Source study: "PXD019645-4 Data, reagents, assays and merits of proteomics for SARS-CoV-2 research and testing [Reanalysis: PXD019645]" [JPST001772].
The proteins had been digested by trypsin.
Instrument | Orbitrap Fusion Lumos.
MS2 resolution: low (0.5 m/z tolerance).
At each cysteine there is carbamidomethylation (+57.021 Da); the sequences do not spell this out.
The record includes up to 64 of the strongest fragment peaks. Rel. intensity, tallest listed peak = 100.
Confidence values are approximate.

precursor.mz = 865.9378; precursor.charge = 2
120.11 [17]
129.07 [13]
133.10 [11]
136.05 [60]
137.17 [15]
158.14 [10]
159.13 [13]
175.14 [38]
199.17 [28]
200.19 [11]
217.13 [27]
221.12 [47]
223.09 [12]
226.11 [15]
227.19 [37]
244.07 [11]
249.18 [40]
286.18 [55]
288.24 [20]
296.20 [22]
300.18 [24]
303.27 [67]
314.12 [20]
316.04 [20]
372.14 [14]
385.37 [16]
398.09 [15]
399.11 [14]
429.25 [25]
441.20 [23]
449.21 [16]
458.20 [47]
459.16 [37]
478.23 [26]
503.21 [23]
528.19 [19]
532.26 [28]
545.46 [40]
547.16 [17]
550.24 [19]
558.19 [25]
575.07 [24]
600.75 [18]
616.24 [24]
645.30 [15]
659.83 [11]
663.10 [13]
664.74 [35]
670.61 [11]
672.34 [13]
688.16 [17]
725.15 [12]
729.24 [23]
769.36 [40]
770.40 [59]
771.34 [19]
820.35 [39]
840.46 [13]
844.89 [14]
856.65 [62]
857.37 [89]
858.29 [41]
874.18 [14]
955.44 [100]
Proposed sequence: CREELWQLLAEQR (prob. 99%)
Elemental formula: C74H119N23O23S
Calculated monoisotopic mass: 1729.8570 Da
Share of listed intensity explained: 23%
Observed mass: 1729.861 Da
Order not fixed by the main ion series: C1-E4, W6-L8, A10-E11
Fragment assignments:
120.11 [17] = none
129.07 [13] = none
133.10 [11] = a1
136.05 [60] = none
137.17 [15] = none
158.14 [10] = y1-NH3
159.13 [13] = imm(W)
175.14 [38] = y1
199.17 [28] = none
200.19 [11] = none
217.13 [27] = none
221.12 [47] = none
223.09 [12] = none
226.11 [15] = none
227.19 [37] = none
244.07 [11] = none
249.18 [40] = none
286.18 [55] = none
288.24 [20] = none
296.20 [22] = none
300.18 [24] = b2-NH3
303.27 [67] = y2
314.12 [20] = none
316.04 [20] = none
372.14 [14] = none
385.37 [16] = none
398.09 [15] = none
399.11 [14] = none
429.25 [25] = b3-NH3 or y7^2
441.20 [23] = none
449.21 [16] = none
458.20 [47] = none
459.16 [37] = none
478.23 [26] = none
503.21 [23] = y4
528.19 [19] = none
532.26 [28] = none
545.46 [40] = none
547.16 [17] = a4
550.24 [19] = none
558.19 [25] = b4-NH3
575.07 [24] = b4
600.75 [18] = none
616.24 [24] = y5
645.30 [15] = none
659.83 [11] = none
663.10 [13] = none
664.74 [35] = none
670.61 [11] = none
672.34 [13] = none
688.16 [17] = b5
725.15 [12] = none
729.24 [23] = none
769.36 [40] = none
770.40 [59] = none
771.34 [19] = none
820.35 [39] = none
840.46 [13] = y7-NH3
844.89 [14] = none
856.65 [62] = parent-H2O^2
857.37 [89] = none
858.29 [41] = none
874.18 [14] = none
955.44 [100] = none